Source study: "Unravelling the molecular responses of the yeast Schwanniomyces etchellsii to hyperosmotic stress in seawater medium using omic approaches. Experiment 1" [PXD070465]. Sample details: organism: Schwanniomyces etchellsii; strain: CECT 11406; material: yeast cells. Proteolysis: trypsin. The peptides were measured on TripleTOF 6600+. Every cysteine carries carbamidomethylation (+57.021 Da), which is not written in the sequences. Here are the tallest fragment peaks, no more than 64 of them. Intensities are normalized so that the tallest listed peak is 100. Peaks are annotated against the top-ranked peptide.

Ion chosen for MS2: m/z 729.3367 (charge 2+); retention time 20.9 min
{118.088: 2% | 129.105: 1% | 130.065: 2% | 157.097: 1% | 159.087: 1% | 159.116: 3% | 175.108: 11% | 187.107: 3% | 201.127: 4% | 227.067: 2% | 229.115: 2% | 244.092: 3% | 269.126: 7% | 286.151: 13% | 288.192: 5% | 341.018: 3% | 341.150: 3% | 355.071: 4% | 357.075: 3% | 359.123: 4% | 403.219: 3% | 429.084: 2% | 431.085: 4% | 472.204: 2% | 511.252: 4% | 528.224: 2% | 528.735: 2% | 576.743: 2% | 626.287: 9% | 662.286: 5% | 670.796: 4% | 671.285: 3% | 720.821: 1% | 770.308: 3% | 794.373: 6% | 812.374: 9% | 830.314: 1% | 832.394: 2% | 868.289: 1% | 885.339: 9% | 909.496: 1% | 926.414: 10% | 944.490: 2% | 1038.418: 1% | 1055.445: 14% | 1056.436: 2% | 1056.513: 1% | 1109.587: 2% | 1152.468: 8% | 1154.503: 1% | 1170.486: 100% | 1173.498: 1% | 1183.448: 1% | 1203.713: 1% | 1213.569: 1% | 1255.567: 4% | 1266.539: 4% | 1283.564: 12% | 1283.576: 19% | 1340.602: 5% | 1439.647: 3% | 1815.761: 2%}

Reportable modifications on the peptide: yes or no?
Negative.

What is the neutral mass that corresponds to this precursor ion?
1456.659 Da, obtained as 2 × (m/z − 1.00728).

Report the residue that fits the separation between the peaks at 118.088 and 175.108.
The two peaks differ by 57.020; this matches glycine (G), residue mass 57.021.

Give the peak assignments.
y1 +V 118.09, y2 +G 175.11, y3 +I 288.19, y4 +D 403.22, y7 +WNE 832.39, b2 +ER 286.15, b5 +PQD 626.29, b6 +W 812.37, b7 +N 926.41, b8 +E 1055.45, b8^2 528.22, b9 +D 1170.49, b10 +I 1283.56, b11 +G 1340.60, b11^2 670.80, y2-H2O 157.10, y10-H2O 1154.50, b2-NH3 269.13, b6-H2O 794.37, b8-NH3 1038.42, b9-H2O 1152.47, b9-H2O^2 576.74, b10-NH3 1266.54, b11-NH3^2 662.29, a10 1255.57, precursor-NH3^2 720.82, QD internal 244.09, NEDI internal 472.20, PQDWNE internal 770.31

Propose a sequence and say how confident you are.
ERPQDWNEDIGV
P(correct): 0.99

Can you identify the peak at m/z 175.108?
At m/z 175.108: y2, corresponding to the last 2 residues (GV), charge 1+.

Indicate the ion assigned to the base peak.
That peak, m/z 1170.486, is b9: the first 9 residues (ERPQDWNED), charge 1+.

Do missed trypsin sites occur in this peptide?
Missed sites: 0.